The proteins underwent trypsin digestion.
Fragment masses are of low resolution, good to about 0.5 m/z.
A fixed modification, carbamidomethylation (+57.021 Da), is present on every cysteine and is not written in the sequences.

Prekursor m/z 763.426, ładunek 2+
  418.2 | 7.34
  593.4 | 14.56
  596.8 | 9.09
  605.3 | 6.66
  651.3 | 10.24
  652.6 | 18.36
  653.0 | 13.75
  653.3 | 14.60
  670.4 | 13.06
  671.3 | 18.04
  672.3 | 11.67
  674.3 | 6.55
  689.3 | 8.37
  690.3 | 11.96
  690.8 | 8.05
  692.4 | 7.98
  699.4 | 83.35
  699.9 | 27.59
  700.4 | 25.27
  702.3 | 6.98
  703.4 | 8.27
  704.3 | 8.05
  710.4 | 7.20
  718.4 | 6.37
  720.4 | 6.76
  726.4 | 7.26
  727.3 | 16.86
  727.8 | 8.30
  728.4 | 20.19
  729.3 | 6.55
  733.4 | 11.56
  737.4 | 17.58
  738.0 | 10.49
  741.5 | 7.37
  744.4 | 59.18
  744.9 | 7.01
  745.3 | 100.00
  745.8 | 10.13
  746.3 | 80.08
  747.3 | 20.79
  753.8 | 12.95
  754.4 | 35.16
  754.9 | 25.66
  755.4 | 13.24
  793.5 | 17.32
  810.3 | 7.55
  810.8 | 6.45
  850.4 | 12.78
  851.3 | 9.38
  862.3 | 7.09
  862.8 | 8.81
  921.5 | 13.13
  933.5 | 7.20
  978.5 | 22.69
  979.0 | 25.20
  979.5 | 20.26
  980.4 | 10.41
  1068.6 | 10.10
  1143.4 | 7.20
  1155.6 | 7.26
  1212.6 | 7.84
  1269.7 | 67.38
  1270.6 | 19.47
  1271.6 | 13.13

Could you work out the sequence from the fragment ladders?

A neutral mass of 1524.837 Da follows from the precursor at m/z 763.426 with charge 2+.

The y-ion series, read from the C-terminus, with a start of 19.018 (water plus a proton):
y? 593.4: +574.4 = a stretch that the mass alone does not identify
y? 692.4: +99.0 = V
y? 793.5: +101.1 = T
y? 921.5: +128.0 = K/Q
y? 1068.6: +147.1 = F
y? 1155.6: +87.0 = S
y? 1212.6: +57.0 = G
y? 1269.7: +57.1 = G
Between the last y ion and the whole peptide (MH+): 256.1 = a mass that would fit K/Q + K/Q

The b ladder begins at 1.007 (a proton) and is read from the N-terminus:
b? 605.3: +604.3 = a stretch that the mass alone does not identify
b? 733.4: +128.1 = K/Q
b? 933.5: +200.1 = possibly A + E, or L/I + S, or T + V
Remainder from the last b ion to MH+ minus water: 574.3 = a stretch that the mass alone does not identify

So far the sequence reads (256.1 Da)GGSF(K/Q)TV(574.4 Da), with masses in place of the unread parts.

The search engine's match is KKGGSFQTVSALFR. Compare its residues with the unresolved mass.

Gap 256.1 -> KK (256.190)
Gap 574.4 -> SALFR (574.323)
Total: 1524.841 Da calculated, 1524.837 Da from the precursor.

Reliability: 99%
Identified fragments: y3-NH3 418.2, y5 593.4, b6 605.3, y6-H2O 674.3, y6 692.4, y13 2+ 699.4, b7 733.4, precursor-H2O 2+ 754.4, y7 793.5, y8 921.5, b9 933.5, y9 1068.6, y10 1155.6, y11 1212.6, y12 1269.7, y12 M+1 1270.6